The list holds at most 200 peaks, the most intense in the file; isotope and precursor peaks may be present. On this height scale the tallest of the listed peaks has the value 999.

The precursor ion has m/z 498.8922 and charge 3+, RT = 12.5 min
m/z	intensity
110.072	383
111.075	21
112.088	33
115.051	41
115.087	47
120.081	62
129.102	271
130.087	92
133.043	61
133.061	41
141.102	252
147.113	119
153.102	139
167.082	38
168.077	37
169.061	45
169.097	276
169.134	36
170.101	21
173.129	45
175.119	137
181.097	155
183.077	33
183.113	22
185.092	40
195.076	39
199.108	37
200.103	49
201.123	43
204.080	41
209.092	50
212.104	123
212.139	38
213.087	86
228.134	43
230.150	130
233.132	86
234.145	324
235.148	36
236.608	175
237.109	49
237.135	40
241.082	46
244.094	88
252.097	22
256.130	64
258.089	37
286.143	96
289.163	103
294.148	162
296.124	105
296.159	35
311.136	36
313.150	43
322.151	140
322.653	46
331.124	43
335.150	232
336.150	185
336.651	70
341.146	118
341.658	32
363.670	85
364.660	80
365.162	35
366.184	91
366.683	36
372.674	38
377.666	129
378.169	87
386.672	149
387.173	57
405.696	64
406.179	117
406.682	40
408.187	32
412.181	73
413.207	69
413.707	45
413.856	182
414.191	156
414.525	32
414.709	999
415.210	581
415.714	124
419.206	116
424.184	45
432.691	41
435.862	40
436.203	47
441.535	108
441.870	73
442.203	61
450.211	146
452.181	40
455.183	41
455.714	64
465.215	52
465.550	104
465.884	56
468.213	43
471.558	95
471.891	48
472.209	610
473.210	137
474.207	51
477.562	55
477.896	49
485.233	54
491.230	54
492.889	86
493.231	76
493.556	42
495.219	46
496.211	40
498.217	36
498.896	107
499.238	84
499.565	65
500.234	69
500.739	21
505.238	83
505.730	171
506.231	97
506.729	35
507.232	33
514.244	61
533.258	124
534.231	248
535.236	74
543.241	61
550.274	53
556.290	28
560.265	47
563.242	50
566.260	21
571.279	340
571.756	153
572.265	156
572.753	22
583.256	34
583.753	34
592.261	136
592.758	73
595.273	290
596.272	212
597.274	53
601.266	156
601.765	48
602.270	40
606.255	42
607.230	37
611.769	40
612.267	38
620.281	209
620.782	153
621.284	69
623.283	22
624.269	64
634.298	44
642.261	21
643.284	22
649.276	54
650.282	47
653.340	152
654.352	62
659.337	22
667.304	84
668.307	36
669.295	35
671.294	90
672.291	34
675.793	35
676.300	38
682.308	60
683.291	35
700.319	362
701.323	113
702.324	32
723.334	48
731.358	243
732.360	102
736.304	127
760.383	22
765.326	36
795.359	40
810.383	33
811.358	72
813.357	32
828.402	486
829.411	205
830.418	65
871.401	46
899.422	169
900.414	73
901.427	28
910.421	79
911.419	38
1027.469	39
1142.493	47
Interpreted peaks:
| m/z | ion |
|---|---|
| 110.072 | immonium H |
| 129.102 | y1-H2O |
| 534.231 | b4 |
| 294.148 | y2 |
| 601.266 | b10++ |
| 386.672 | b6++ |
| 592.261 | b10-H2O++ |
| 230.150 | y2-CH4SO |
| 377.666 | b6-H2O++ |
| 147.113 | y1 |
| 419.206 | b3 |
| 498.896 | precursor+++ |
| 130.087 | y1-NH3 |
| 671.294 | b5 |
| 378.169 | b6-H2O++ isotope |
| 492.889 | precursor-H2O+++ |
| 535.236 | b4 isotope |
| 592.758 | b10-H2O++ isotope |
| 624.269 | y5 |
| 120.081 | immonium F |
| 387.173 | b6++ isotope |
| 477.562 | precursor-CH4SO+++ |
| 491.230 | b8-H2O++ |
| 477.896 | precursor-CH4SO+++ isotope |
| 723.334 | y6 |
| 601.765 | b10++ isotope |
| 436.203 | b7++ |
| 560.265 | y5-CH4SO |
| 871.401 | b7 |
| 606.255 | y5-H2O |
| 496.211 | y4 |
| 602.270 | b10++ 2nd isotope |
| 607.230 | y5-NH3 |
| 112.088 | immonium R-NH3 |
| 659.337 | y6-CH4SO |
| 760.383 | y7-CH4SO |
| 111.075 | immonium H isotope |
Assignment: RFDDHTVQSDM[Oxidation]K
Confidence: confident, 99%
Alternative assignments: n/a
Mods: oxidation on M11
Theoretical neutral mass: 1493.6569 Da
Precursor error: -1.4 ppm
Matched intensity: 18%
Cleavages seen: 8 of 11
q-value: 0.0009
From protein: Heat shock 70 kDa protein cognate 4 (NEZAVI_LOCUS9088, A0A9P0HCW1)
Residues: 77-88
Species: Nezara viridula
Neutral mass: 1493.655 Da

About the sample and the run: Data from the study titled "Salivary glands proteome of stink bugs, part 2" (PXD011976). The origin of the sample is Nezara viridula. Sample details: material: salivary glands; sex and stage: mature female; extract: soluble protein extract, trypsin digest. Proteolysis was carried out with trypsin. These spectra were measured on Q Exactive Plus.